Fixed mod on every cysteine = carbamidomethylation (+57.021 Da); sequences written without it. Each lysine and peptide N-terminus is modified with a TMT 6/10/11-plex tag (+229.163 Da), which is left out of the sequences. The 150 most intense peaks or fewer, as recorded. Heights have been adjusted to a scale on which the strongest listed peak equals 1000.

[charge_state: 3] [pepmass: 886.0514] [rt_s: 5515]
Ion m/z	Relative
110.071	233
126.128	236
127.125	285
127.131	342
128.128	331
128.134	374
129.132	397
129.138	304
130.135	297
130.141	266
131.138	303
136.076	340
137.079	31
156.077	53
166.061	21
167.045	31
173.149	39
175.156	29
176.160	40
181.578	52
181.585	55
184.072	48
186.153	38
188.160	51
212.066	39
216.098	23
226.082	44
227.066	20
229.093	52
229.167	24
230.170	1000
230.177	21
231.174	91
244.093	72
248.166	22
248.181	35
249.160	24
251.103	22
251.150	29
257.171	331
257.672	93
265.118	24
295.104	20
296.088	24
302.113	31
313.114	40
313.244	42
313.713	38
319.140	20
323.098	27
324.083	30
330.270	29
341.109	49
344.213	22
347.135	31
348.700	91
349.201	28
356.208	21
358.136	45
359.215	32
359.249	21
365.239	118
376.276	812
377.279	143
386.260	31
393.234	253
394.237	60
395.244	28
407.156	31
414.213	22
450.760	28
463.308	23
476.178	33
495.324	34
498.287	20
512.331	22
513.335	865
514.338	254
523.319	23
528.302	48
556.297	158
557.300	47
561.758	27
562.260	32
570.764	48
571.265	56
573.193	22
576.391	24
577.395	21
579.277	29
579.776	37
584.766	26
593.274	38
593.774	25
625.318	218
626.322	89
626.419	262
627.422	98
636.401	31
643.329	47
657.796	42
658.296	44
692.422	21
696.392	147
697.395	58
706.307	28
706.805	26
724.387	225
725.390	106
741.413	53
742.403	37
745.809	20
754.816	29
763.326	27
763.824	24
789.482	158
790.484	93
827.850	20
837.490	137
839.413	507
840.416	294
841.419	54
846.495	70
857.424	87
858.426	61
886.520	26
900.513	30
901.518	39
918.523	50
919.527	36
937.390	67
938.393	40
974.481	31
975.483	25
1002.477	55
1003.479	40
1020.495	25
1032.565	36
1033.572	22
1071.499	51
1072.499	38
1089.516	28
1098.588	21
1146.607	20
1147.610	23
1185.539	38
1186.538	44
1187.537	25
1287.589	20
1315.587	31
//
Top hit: YYS(+79.97)VDYS(+79.97)NENNEYIHK
Certainty: 0.90
Monoisotopic mass: 2655.1337 Da | Precursor mass error: -0.5 ppm | Share of listed intensity explained: 77% | Bonds covered: 10 of 15 | Taxon: Plasmodium falciparum | Neutral mass: 2655.132 Da | Order taken from the database: S3-D5, Y6-E9
Marked peaks: 110.07 (H immonium), 126.13 (reporter), 127.13 (reporter), 127.13 (reporter), 128.13 (reporter), 128.13 (reporter), 129.13 (reporter), 129.14 (reporter), 130.14 (reporter), 130.14 (reporter), 131.14 (reporter), 136.08 (Y immonium), 137.08 (Y immonium 13C), 216.10 (int. NE-CO), 226.08 (int. NE-H2O), 229.09 (int. NN), 230.17 (tag ion), 231.17 (tag ion 13C), 244.09 (int. NE), 251.15 (int. IH), 257.17 (y2^2+), 257.67 (y2^2+ 13C), 313.71 (y3^2+), 358.14 (int. NEN), 359.25 (y1-NH3), 365.24 (a1), 376.28 (y1), 377.28 (y1 13C), 393.23 (b1), 394.24 (b1 13C), 395.24 (b1 13C2), 407.16 (int. NEY), 414.21 (int. YIH), 450.76 (y5-H2O^2+), 495.32 (y2-H2O), 513.34 (y2), 514.34 (y2 13C), 528.30 (a2), 556.30 (b2), 557.30 (b2 13C), 625.32 (b3-H3PO4), 626.32 (b3-H3PO4 13C), 626.42 (y3), 627.42 (y3 13C), 724.39 (b4-H3PO4), 725.39 (b4-H3PO4 13C), 789.48 (y4), 790.48 (y4 13C), 839.41 (b5-H3PO4), 840.42 (b5-H3PO4 13C), 841.42 (b5-H3PO4 13C2), 900.51 (y5-H2O), 918.52 (y5), 919.53 (y5 13C), 937.39 (b5), 938.39 (b5 13C), 1002.48 (b6-H3PO4), 1003.48 (b6-H3PO4 13C), 1032.57 (y6), 1033.57 (y6 13C), 1146.61 (y7), 1147.61 (y7 13C)

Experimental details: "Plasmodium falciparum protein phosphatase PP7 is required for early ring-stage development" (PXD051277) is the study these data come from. The sample was taken from Plasmodium falciparum 3D7. Proteins were subjected to digestion with trypsin. The instrument was Orbitrap Eclipse, and the fragmentation method was HCD.